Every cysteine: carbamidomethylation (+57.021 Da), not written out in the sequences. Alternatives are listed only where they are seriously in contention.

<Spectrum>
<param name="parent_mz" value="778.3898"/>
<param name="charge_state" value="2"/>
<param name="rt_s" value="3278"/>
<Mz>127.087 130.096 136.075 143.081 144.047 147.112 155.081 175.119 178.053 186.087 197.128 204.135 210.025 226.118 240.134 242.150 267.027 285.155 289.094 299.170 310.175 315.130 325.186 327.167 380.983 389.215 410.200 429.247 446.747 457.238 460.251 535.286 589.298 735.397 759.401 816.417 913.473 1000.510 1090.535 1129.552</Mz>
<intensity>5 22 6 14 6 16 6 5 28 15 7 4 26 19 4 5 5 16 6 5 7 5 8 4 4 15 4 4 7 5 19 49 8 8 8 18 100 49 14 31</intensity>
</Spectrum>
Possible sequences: {"AAVGQESPGGLEAGNAK": "99%"}
Modified residues: none
Chemical formula: C64H106N20O25
Error: +0.8 ppm
Explained intensity: 60%
Backbone bonds with an ion: 12 of 16
Protein: Sister chromatid cohesion protein PDS5 homolog A (PDS5A, Q29RF7)
Protein positions: 1299-1315
Organism: Homo sapiens
Fragment assignments: 913.473 (y10) | 1000.510 (y11) | 1129.552 (y12) | 460.251 (y5) | 816.417 (y9) | 147.112 (y1) | 285.155 (internal-VGQ) | 186.087 (internal-GQ) | 389.215 (y4) | 143.081 (b2) | 589.298 (y6) | 759.401 (y8) | 325.186 (internal-PGGL) | 155.081 (internal-PG) | 315.130 (internal-GQE) | 242.150 (b3) | 299.170 (b4) | 457.238 (y10++) | 127.087 (internal-PG-CO) | 410.200 (b5-NH3)

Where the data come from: Taxonomy: Homo sapiens. The protease here was trypsin. MS used: Q Exactive.